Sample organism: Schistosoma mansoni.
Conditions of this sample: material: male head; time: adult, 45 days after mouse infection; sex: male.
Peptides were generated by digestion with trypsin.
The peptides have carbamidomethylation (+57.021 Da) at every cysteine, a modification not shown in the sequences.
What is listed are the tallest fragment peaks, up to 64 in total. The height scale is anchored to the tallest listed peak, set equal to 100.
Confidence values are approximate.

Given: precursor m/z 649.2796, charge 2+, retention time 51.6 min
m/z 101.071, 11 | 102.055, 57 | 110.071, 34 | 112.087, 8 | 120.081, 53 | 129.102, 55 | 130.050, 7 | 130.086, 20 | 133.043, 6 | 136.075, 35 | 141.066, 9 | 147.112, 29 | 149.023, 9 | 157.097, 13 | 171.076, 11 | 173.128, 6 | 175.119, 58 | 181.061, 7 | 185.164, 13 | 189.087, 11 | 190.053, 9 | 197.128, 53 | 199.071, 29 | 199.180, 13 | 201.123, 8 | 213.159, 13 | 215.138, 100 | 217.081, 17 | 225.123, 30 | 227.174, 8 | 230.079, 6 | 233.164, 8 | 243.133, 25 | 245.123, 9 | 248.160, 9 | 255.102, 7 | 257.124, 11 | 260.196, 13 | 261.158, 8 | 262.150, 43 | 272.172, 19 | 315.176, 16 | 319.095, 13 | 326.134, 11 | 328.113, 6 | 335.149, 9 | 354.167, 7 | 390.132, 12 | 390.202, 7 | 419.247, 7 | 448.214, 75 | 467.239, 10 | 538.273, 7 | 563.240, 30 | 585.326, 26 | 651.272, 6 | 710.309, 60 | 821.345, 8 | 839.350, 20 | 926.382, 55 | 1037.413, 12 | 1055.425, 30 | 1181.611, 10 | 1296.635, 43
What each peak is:
102.055  a1
112.087  imm(R-NH3)
120.081  imm(F)
175.119  y1
189.087  internal ES-CO
199.071  internal ES-H2O
215.138  a2
217.081  internal ES
225.123  b2-H2O
243.133  b2
245.123  y2-NH3
262.150  y2
354.167  b3-H2O
448.214  y4
563.240  y5
710.309  y6
821.345  y7-H2O
839.350  y7
926.382  y8
1037.413  y9-H2O
1055.425  y9
Assignment: ELESEFDGESR, confident
Molecular formula: C53H80N14O24 | Theoretical neutral mass: 1296.5470 Da | Precursor error: -1.8 ppm | Matched intensity: 54% | Bond coverage: 8 of 10 | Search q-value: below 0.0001